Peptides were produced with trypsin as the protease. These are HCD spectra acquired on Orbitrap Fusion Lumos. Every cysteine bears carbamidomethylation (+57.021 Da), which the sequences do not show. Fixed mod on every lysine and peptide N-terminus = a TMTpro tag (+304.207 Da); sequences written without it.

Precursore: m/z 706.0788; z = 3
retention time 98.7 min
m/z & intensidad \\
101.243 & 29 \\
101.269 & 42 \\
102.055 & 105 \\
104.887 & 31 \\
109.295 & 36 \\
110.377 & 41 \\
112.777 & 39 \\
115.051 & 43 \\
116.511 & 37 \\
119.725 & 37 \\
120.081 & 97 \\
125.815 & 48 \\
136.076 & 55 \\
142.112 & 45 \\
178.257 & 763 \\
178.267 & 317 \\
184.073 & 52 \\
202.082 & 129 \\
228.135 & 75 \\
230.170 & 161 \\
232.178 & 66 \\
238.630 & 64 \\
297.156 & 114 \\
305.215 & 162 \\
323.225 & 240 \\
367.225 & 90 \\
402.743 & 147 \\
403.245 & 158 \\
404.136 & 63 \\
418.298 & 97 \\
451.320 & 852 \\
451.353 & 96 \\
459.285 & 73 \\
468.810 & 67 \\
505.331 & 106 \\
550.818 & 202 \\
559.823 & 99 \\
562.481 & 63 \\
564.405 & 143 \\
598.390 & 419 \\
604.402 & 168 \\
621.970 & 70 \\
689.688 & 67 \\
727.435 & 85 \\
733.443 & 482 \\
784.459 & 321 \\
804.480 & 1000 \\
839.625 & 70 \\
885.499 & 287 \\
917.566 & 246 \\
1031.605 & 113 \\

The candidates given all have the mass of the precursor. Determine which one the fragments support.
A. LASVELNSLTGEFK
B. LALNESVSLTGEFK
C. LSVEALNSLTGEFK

Option C.

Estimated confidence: 99%
Identified fragments: 451.320 = y1 | 598.390 = y2 | 727.435 = y3 | 784.459 = y4 | 885.499 = y5 | 418.298 = b1 | 505.331 = b2 | 604.402 = b3 | 733.443 = b4 | 804.480 = b5 | 917.566 = b6 | 1031.605 = b7 | 184.073 = internal NS-H2O | 202.082 = internal NS | 228.135 = internal LN | 102.055 = E immonium | 120.081 = F immonium | 305.215 = tag ion